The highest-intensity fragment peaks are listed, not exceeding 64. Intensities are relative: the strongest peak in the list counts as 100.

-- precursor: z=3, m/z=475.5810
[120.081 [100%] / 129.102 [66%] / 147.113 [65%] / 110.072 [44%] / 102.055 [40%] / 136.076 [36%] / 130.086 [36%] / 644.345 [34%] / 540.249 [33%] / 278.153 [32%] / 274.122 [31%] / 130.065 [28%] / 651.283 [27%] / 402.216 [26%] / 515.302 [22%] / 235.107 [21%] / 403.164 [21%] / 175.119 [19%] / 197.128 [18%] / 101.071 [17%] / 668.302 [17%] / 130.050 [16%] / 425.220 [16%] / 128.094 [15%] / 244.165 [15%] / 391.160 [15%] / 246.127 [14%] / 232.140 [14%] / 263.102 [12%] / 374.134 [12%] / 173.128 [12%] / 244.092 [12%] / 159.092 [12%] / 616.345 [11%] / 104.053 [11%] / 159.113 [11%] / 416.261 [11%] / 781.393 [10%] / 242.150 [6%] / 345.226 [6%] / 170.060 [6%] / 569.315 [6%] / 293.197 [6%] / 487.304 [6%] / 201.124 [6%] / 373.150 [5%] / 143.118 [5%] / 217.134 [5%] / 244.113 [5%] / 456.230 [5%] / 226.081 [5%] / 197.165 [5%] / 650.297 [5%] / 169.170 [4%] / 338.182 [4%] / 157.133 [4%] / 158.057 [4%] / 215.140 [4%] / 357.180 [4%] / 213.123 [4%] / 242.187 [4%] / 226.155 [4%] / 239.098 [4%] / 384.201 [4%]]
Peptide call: KLC[Carbamidomethyl]LELQDFMK, probability 99%
Modified residues: carbamidomethylation on C3
Calculated monoisotopic mass: 1423.7203 Da
Precursor error: +0.6 ppm
Matched intensity: 66%
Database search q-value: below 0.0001
Peak identities: 147.113 = y1, 278.153 = y2, 425.220 = y3, 540.249 = y4, 668.302 = y5, 781.393 = y6, 242.187 = b2, 402.216 = b3, 515.302 = b4, 644.345 = b5, 129.102 = y1-H2O, 130.086 = y1-NH3, 650.297 = y5-H2O, 651.283 = y5-NH3, 384.201 = b3-H2O, 487.304 = a4, 616.345 = a5, 235.107 = DF-CO internal, 242.150 = LQ internal, 244.092 = QD internal, 246.127 = LC[Carbamidomethyl]-CO internal, 263.102 = DF internal, 274.122 = LC[Carbamidomethyl] internal, 391.160 = QDF internal, 403.164 = C[Carbamidomethyl]LE internal, 101.071 = Q immonium, 102.055 = E immonium, 104.053 = M immonium, 120.081 = F immonium

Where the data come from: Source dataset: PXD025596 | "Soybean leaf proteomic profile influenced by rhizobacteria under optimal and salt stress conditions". Derived from Glycine max. Recorded for this sample: material: leaf; setting: growth chamber, vermiculite; time: 28 days after planting. Enzyme used for proteolysis: trypsin. The instrument was Q Exactive HF.